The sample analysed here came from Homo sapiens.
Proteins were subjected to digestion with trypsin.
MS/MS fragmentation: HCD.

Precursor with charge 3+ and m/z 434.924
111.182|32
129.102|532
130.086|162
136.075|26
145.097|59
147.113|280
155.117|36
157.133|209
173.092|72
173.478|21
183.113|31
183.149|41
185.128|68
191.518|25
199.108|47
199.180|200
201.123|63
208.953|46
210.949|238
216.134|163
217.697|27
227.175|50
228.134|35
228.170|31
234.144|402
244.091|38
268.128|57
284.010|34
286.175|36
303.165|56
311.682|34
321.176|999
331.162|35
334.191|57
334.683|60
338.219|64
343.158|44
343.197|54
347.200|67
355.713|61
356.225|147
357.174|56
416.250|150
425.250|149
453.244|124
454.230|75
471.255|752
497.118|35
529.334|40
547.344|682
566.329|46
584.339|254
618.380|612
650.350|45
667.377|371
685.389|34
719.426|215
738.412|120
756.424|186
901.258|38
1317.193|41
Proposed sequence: KVQDLTALLSSK [secure, 99%]
Calculated mass: 1301.7555 Da
Matched peaks:
111.182|32 none
129.102|532 y1-18
130.086|162 y1-17
136.075|26 none
145.097|59 TA-28 internal
147.113|280 y1
155.117|36 none
157.133|209 AL-28 internal
173.092|72 TA internal
173.478|21 none
183.113|31 LS-18 internal
183.149|41 none
185.128|68 AL internal
191.518|25 none
199.108|47 none
199.180|200 LL-28 internal
201.123|63 LS internal
208.953|46 none
210.949|238 none
216.134|163 y2-18
217.697|27 none
227.175|50 LL internal
228.134|35 VQ internal
228.170|31 b2
234.144|402 y2
244.091|38 QD internal
268.128|57 none
284.010|34 none
286.175|36 LTA internal
303.165|56 y3-18
311.682|34 none
321.176|999 y3
331.162|35 none
334.191|57 b6-18^2+
334.683|60 b6-17^2+
338.219|64 b3-18
343.158|44 VQD internal
343.197|54 b6^2+
347.200|67 none
355.713|61 none
356.225|147 b3
357.174|56 QDL internal
416.250|150 y4-18
425.250|149 none
453.244|124 b4-18
454.230|75 b4-17
471.255|752 b4
497.118|35 none
529.334|40 y5-18
547.344|682 y5
566.329|46 b5-18
584.339|254 b5
618.380|612 y6
650.350|45 none
667.377|371 b6-18
685.389|34 b6
719.426|215 y7
738.412|120 b7-18
756.424|186 b7
901.258|38 none
1317.193|41 none